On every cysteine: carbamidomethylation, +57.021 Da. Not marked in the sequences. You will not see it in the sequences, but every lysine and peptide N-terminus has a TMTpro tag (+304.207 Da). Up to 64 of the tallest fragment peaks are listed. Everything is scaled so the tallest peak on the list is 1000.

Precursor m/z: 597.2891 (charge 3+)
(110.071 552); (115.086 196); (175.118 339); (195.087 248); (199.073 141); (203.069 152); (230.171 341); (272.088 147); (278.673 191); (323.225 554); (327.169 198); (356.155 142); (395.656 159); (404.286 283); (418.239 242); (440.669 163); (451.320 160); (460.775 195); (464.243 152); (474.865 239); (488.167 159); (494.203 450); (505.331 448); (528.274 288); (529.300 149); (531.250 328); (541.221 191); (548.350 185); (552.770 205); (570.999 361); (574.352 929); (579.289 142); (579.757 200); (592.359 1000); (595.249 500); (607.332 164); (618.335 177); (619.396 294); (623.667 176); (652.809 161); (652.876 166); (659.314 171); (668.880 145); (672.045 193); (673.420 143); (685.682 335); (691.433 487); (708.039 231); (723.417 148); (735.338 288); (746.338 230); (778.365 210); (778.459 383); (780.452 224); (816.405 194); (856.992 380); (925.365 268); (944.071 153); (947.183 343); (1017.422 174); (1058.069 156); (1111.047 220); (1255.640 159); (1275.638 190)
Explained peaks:
175.118,y1
494.203,y4
595.249,y5
925.365,y8
404.286,b1
505.331,b2
592.359,b3
691.433,b4
778.459,b5
531.250,y5-CH4SO
659.314,y6-CH4SO
746.338,y7-CH4SO
541.221,y10-H2O²⁺
574.352,b3-H2O
673.420,b4-H2O
Best candidate: VTSVSSDSQTGM[+15.9949]DR
Assignment confidence: secure, 99%
Modifications: oxidation on M12
Formula: C64[13C]7H121N19[15N]2O30S
Share of listed intensity explained: 36%
Bonds covered: 9 of 13
Protein: Receptor-type tyrosine-protein phosphatase zeta (PTPRZ1, P23471)
Position in protein: 1487-1500
Protein's organism: Homo sapiens
Neutral mass: 1788.845 Da
Order taken from the database: D7-Q9, G11-D13

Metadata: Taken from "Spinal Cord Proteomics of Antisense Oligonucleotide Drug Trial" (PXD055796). Taxon: Homo sapiens. The sample: run type: fraction series; material: spinal cord tissue; extract: high-pH reversed-phase peptide fraction; fraction: 49. Enzymatic digestion was performed using trypsin. Tandem mass spectra were obtained on Orbitrap Astral by means of HCD fragmentation.